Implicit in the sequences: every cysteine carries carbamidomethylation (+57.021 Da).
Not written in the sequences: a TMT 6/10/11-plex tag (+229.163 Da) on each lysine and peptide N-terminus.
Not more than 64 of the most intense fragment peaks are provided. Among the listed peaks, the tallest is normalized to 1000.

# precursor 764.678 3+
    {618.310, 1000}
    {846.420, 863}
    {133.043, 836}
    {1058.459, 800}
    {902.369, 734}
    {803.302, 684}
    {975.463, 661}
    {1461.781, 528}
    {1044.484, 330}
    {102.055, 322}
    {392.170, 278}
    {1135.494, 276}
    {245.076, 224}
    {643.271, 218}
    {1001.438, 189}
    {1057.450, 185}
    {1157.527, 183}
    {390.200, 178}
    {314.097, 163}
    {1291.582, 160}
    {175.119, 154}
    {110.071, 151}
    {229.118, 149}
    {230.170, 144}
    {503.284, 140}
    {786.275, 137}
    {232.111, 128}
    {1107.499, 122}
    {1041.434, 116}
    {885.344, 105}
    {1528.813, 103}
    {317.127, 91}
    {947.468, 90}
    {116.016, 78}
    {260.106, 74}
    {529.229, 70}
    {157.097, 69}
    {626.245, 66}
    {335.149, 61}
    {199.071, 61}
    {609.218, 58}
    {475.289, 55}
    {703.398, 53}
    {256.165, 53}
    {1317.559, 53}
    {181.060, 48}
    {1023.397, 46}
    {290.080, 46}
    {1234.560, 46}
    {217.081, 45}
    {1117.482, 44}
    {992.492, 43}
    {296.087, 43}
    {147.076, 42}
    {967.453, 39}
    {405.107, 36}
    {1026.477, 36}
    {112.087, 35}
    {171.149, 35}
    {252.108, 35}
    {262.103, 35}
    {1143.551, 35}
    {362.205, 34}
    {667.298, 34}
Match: CLDIDECVGVVCNHGCR - 0.99
Mods: only the fixed ones
Chemical formula: C88[13C]4H151N28[15N]O31S4
Matched intensity: 83%
Protein: EGF-like domain-containing protein (NEMVEDRAFT_v1g216821, A7SSL3)
Protein's organism: Nematostella vectensis
Neutral mass: 2291.012 Da
Assignments: {"Imm-E": 102.06, "Imm-H": 110.07, "Imm-R-17": 112.09, "Imm-C(cam)": 133.04, "int(VG)": 157.10, "y1": 175.12, "int(DE-28)": 217.08, "int(LD)": 229.12, "whole tag": 230.17, "int(CV-28)": 232.11, "int(DE)": 245.08, "int(NH)": 252.11, "int(VGV)": 256.17, "int(CV)": 260.11, "int(EC)": 290.08, "int(CVG)": 317.13, "y2": 335.15, "a1": 362.21, "b1": 390.20, "y3": 392.17, "int(DEC)": 405.11, "a2": 475.29, "b2": 503.28, "y4": 529.23, "b3": 618.31, "y5-17": 626.25, "y5": 643.27, "y6-17": 786.28, "y6": 803.30, "b5": 846.42, "y7-17": 885.34, "y7": 902.37, "a6": 947.47, "b6": 975.46, "y8": 1001.44, "y9-17": 1041.43, "y9": 1058.46, "a7": 1107.50, "b7-18": 1117.48, "b7": 1135.49, "y10": 1157.53, "b8": 1234.56, "b9": 1291.58, "y11": 1317.56}

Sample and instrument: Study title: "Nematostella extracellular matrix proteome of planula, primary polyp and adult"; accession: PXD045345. This sample is of Nematostella vectensis origin. The sample: material: decellularized mesoglea (extracellular matrix). The proteins were cleaved with trypsin. MS used: Q Exactive.